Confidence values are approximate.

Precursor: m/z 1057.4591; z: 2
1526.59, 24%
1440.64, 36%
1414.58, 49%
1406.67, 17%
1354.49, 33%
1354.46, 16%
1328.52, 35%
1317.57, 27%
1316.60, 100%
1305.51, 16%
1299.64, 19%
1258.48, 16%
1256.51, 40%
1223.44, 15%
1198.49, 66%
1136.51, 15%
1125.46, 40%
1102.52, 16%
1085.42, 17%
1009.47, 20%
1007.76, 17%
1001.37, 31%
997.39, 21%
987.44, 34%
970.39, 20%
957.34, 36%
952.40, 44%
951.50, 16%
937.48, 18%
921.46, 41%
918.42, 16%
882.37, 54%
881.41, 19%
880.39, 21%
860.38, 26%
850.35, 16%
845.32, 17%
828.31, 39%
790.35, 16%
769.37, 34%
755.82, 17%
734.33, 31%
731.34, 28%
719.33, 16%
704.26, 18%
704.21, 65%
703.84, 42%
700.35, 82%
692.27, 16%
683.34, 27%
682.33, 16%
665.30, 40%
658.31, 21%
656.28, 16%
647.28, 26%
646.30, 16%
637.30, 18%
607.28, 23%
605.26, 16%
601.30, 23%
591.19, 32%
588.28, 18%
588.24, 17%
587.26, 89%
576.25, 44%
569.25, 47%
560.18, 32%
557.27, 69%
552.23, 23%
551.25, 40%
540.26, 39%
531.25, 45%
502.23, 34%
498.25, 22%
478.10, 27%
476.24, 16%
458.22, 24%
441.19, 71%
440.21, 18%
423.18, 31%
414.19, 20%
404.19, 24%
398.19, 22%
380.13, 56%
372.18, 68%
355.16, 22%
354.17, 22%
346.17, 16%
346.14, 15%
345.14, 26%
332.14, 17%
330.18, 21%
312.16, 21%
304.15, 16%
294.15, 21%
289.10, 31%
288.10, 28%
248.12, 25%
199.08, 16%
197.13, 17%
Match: ELESQISELQEDLES[Phospho]ER, near certain, 99%
Mods: phosphorylation on S15
Molecular formula: C83H137N22O40P
Calculated monoisotopic mass: 2112.9100 Da
Error: -3.0 ppm
Matched intensity: 30%
Bonds covered: 7 of 16
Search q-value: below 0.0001
From protein: Myosin-9 (MYH9, P35579)
Protein positions: 1108-1124
Residues whose order the peaks leave open: E1-E3, S4-Q5, S7-E8, D12-R17
Fragment annotation: 345.14 [internal ESQ] | 354.17 [b3-H2O] | 372.18 [b3] | 441.19 [b4-H2O] | 458.22 [internal LESQ] | 502.23 [y4-H3PO4] | 569.25 [b5-H2O] | 587.26 [b5] | 682.33 [b6-H2O] | 700.35 [b6] | 755.82 [y12-NH3++] | 769.37 [b7-H2O] | 828.31 [y6] | 957.34 [y7] | 987.44 [y8-H3PO4] | 1085.42 [y8] | 1198.49 [y9] | 1316.60 [y11-H3PO4] | 1414.58 [y11]

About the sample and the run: Source organism: Homo sapiens. The peptides come from proteins digested with trypsin. Run on autoflex.